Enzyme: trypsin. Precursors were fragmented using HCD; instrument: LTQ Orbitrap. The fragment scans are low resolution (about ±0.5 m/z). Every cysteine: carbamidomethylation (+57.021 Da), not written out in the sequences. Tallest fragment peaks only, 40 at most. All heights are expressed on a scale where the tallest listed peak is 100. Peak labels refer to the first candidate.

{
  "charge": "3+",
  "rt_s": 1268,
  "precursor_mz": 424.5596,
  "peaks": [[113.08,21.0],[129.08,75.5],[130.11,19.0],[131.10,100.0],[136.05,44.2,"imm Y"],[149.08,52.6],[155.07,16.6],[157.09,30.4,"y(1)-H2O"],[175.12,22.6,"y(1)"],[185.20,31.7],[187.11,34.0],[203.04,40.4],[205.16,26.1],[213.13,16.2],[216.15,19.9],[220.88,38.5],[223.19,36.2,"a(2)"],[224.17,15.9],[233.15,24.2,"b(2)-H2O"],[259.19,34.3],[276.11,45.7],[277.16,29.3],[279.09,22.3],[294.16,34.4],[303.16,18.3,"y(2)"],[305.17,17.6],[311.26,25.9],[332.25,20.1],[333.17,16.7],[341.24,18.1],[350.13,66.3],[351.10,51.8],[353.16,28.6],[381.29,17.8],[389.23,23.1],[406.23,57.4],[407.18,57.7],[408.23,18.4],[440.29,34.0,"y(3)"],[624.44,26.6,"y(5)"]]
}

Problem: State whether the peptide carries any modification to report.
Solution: No, there is none to report.

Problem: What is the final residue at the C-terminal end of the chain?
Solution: That is arginine (R).

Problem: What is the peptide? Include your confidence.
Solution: YSHFLAIHQR (0.95)

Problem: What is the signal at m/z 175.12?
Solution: Peak m/z 175.12 -> y(1): the last residue (R), charge 1+.